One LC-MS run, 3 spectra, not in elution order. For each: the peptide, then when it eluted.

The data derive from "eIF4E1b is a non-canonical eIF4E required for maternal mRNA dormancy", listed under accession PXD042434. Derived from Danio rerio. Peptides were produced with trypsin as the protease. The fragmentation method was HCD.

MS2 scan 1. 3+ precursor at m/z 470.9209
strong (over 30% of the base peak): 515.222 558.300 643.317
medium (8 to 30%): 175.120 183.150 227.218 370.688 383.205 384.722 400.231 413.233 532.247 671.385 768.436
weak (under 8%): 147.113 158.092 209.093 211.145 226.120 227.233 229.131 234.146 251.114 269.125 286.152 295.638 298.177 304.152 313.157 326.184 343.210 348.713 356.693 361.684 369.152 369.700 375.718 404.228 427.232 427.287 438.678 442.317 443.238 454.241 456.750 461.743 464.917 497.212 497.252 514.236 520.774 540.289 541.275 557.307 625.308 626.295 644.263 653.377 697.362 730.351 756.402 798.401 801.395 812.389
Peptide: ERNDKPLSAGPAR
Estimated confidence: 99%
Peak assignments: 558.300 (y6), 643.317 (b5), 515.222 (b4), 671.385 (y7), 400.231 (y4), 183.150 (internal PL-28), 768.436 (y8), 175.120 (y1), 370.688 (b6^2), 384.722 (y8^2), 383.205 (y4-17), 211.145 (internal PL), 226.120 (internal AGP), 343.210 (y3), 361.684 (b6-18^2), 625.308 (b5-18), 427.232 (b7^2), 497.212 (b4-18), 313.157 (b5-18^2), 269.125 (b2-17), 326.184 (y3-17), 375.718 (y8-18^2), 454.241 (y5-17), 286.152 (b2), 464.917 (precursor-18^3), 541.275 (y6-17), 540.289 (y6-18), 298.177 (internal PLS), 229.131 (y2-17), 626.295 (b5-17), 158.092 (y1-17), 461.743 (b8-18^2), 653.377 (y7-18)
Eluted at 14.3 min

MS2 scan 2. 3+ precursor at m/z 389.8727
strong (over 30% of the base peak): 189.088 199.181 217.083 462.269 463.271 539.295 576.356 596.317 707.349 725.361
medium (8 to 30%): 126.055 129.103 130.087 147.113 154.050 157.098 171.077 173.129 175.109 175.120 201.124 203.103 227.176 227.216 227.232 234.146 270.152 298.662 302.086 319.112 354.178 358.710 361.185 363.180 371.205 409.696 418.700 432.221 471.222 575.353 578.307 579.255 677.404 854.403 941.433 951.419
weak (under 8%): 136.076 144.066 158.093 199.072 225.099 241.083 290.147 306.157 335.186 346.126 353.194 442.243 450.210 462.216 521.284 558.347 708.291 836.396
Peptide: LLSEEGPAHSK
Estimated confidence: 99%
Peak assignments: 199.181 (a2), 189.088 (internal SE-28), 596.317 (y6), 217.083 (internal SE), 725.361 (y7), 707.349 (y7-18), 539.295 (y5), 130.087 (y1-17), 371.205 (y3), 941.433 (y9), 234.146 (y2), 418.700 (y8-18^2), 227.176 (b2), 354.178 (y3-17), 129.103 (y1-18), 471.222 (y9^2), 201.124 (internal LS), 578.307 (y6-18), 298.662 (y6^2), 173.129 (internal LS-28), 147.113 (y1), 363.180 (y7^2), 270.152 (y5^2), 854.403 (y8), 836.396 (y8-18), 225.099 (internal HS), 199.072 (internal SE-18), 442.243 (y4), 353.194 (y3-18), 521.284 (y5-18), 290.147 (y6-17^2), 346.126 (internal SEE), 462.216 (y9-18^2), 306.157 (internal PAH)
Eluted at 19.0 min

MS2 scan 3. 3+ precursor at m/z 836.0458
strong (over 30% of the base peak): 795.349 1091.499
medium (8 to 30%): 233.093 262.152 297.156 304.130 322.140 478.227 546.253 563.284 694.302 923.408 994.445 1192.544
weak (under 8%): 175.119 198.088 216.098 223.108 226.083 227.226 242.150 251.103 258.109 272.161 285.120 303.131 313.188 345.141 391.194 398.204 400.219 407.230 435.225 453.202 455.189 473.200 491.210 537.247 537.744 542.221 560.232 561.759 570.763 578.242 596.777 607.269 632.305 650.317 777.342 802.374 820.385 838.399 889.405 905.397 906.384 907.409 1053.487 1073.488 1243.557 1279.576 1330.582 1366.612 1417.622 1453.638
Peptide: YSALQSSTSQSSSTPAQTSESESR
Estimated confidence: 99%
Peak assignments: 1091.499 (y10), 795.349 (y7), 546.253 (y10^2), 304.130 (b3-18), 923.408 (y8), 694.302 (y6), 994.445 (y9), 322.140 (b3), 297.156 (internal PAQ), 233.093 (b2-18), 262.152 (y2), 478.227 (y4), 1192.544 (y11), 563.284 (b5), 1279.576 (y12), 1073.488 (y10-18), 216.098 (internal QS), 435.225 (b4), 407.230 (a4), 251.103 (b2), 906.384 (y8-17), 607.269 (y5), 537.744 (y10-17^2), 537.247 (y10-18^2), 223.108 (a2), 1366.612 (y13), 1453.638 (y14), 596.777 (y11^2), 242.150 (internal LQ), 650.317 (b6), 905.397 (y8-18), 907.409 (b9-18), 453.202 (y8-18^2), 400.219 (internal SALQ), 175.119 (y1), 198.088 (internal QS-18), 398.204 (internal TPAQ), 820.385 (b8-18), 285.120 (internal QSS-18), 391.194 (y3), 313.188 (internal ALQ), 1053.487 (b10), 272.161 (internal SAL), 838.399 (b8), 303.131 (internal QSS), 632.305 (b6-18), 777.342 (y7-18)
Eluted at 39.6 min